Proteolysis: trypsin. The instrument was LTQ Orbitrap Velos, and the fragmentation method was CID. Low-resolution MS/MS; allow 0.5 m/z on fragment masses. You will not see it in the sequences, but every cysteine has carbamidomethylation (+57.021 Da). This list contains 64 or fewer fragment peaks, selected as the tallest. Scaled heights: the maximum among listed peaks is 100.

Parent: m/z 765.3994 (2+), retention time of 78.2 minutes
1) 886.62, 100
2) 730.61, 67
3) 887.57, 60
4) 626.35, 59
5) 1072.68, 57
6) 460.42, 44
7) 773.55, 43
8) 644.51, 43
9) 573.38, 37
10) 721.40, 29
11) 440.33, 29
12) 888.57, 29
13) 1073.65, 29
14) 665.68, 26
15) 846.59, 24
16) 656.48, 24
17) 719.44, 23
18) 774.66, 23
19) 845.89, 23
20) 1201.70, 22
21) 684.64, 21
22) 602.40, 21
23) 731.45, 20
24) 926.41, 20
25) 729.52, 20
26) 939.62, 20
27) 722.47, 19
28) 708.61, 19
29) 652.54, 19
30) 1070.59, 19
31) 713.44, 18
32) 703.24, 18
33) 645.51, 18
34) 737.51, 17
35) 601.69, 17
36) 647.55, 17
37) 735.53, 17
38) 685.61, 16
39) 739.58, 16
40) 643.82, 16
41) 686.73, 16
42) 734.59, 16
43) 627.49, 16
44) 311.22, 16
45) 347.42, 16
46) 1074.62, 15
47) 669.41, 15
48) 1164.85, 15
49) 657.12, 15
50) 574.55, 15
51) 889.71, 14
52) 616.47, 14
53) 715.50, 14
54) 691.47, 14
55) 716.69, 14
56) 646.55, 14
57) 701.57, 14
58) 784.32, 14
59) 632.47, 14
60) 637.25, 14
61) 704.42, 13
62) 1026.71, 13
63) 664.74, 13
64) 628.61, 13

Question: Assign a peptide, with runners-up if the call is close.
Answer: EAQEWIEAIIAEK, 0.99

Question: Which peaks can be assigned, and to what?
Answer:
b3-H2O	311.22
y3	347.42
b4-H2O	440.33
y4	460.42
y5	573.38
y5 isotope	574.55
a5	616.47
b5-H2O	626.35
y6	644.51
y6 isotope	645.51
y11 2+	665.68
y7	773.55
y7 isotope	774.66
y8	886.62
y8 isotope	887.57
b9	1070.59
y9	1072.68
y9 isotope	1073.65
y10	1201.70

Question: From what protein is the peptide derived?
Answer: Muscle-specific protein 20 (Mp20, P14318), residues 22 to 34.